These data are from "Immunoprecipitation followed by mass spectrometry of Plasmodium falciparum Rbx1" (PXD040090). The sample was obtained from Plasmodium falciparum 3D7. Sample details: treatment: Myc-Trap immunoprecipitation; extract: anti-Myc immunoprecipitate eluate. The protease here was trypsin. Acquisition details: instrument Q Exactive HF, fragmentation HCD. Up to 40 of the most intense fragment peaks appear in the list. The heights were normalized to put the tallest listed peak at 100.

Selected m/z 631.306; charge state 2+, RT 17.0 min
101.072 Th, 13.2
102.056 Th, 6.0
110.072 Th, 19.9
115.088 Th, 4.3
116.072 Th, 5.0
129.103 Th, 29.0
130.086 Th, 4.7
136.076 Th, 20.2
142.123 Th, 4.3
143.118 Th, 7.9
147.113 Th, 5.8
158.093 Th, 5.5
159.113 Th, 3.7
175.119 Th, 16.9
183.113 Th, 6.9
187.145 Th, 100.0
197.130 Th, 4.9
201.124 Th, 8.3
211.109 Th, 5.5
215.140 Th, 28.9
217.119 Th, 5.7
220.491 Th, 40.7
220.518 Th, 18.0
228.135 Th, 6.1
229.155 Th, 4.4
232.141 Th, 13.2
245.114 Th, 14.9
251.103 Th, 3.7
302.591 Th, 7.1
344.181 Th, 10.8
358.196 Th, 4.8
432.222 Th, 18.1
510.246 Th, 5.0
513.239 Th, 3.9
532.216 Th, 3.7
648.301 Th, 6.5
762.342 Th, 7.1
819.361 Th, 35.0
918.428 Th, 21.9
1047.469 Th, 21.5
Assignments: 175.12 (y1 +R), 232.14 (y2 +G), 432.22 (y4 +AE), 648.30 (y6 +TD), 762.34 (y7 +N), 819.36 (y8 +G), 918.43 (y9 +V), 1047.47 (y10 +E), 215.14 (b2 +TI), 344.18 (b3 +E), 158.09 (y1-17), 197.13 (b2-18), 187.15 (a2), 102.06 (E immonium)
Interpretation: TIEVGNTDAEGR [confident]
Calculated mass: 1260.5946 Da; Bond coverage: 8 of 11; Protein match: Leucine aminopeptidase (LAP, Q8IL11); Protein positions: 452-463; Protein's organism: Plasmodium falciparum